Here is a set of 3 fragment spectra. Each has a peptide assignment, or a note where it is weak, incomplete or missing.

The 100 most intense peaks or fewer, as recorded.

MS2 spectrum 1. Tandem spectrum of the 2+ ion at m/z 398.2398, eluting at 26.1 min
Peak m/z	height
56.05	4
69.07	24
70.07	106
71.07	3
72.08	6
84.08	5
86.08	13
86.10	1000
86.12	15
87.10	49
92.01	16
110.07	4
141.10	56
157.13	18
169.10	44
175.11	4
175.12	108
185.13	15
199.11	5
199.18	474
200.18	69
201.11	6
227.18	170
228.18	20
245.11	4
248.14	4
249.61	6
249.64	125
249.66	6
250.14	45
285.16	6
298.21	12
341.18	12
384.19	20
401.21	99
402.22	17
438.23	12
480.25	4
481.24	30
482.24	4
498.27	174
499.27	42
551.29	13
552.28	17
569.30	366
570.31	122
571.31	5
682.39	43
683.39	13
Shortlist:
* LLDHGIK (prob. 40%)
* LLDHGLK (prob. 40%)
Mass alone cannot separate the I and L versions.
Neutral mass: 794.465 Da
Peak labels for the first candidate:
84.08	imm. K-NH3
86.10	imm. L/I
87.10	imm. L/I iso1
110.07	imm. H
199.18	a2+
200.18	a2+ iso1
227.18	b2+
228.18	b2+ iso1
285.16	y5++
551.29	y5-H2O+
552.28	y5-NH3+
569.30	y5+
570.31	y5+ iso1
571.31	y5+ iso2
682.39	y6+
683.39	y6+ iso1

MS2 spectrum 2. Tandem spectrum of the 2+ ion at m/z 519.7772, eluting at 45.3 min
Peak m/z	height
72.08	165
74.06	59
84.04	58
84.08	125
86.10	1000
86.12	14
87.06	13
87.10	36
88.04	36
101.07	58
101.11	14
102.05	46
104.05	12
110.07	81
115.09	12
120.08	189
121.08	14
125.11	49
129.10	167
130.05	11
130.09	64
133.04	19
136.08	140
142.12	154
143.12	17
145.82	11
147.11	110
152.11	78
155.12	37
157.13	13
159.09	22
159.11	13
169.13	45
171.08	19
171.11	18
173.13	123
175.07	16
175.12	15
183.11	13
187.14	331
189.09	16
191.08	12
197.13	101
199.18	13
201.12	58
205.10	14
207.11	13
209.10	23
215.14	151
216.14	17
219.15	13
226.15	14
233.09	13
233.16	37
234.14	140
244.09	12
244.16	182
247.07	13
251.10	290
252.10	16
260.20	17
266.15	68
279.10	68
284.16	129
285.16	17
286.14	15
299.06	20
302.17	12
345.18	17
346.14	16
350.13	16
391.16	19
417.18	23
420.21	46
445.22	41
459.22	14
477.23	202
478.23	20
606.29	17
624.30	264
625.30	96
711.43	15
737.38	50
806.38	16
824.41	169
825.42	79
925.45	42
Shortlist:
* TLSVSEM(+15.99)KK (prob. 90%)
Modifications: oxidation on M7
Elemental formula: C43H79N11O16S
Intensity explained: 51%
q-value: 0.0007
Neutral mass: 1037.540 Da
Order taken from the database: T1-L2, V4-K8
Peak labels:
72.08	imm. V
74.06	a1+
84.04	imm. E-H2O
84.08	imm. K-NH3
86.10	imm. L/I
87.10	imm. L/I iso1
101.11	imm. K
102.05	imm. E
104.05	imm. M
129.10	y1-H2O+
130.09	y1-NH3+
147.11	y1+
173.13	int LS-CO
183.11	int LS-H2O
187.14	a2+
197.13	b2-H2O+
201.12	int LS
215.14	b2+
284.16	b3-H2O+
285.16	b3-H2O+ iso1
302.17	b3+
737.38	y6+
824.41	y7+
825.42	y7+ iso1

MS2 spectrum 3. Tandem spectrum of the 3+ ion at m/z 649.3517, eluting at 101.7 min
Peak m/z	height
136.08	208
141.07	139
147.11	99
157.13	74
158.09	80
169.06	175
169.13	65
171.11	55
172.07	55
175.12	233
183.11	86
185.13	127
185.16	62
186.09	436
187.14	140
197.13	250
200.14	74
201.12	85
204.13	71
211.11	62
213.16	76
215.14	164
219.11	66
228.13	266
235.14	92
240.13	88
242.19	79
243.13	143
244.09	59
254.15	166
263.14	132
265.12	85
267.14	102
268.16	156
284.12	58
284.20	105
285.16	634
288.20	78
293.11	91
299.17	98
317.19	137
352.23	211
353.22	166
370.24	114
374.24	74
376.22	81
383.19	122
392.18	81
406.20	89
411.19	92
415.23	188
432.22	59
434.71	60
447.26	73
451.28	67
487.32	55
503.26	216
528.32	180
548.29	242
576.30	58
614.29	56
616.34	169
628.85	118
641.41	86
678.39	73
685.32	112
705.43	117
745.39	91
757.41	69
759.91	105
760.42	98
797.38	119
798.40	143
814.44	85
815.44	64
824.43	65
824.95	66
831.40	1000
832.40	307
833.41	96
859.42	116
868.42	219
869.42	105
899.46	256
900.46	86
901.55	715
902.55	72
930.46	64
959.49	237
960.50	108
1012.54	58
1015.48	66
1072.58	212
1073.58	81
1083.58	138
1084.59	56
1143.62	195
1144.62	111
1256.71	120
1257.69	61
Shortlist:
* IGIFQDLAERLKEEER (prob. 90%)
Modifications: none
Elemental formula: C85H140N24O28
Intensity explained: 8%
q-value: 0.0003
Neutral mass: 1945.033 Da
Order taken from the database: I1-G2, F4-R10, K12-E13
Peak labels:
158.09	y1-NH3+
171.11	b2+
175.12	y1+
284.20	b3+
628.85	b11++
757.41	b13++
1143.62	b10+
1144.62	b10+ iso1
1256.71	b11+

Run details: The proteins had been digested by trypsin. Run on Q Exactive.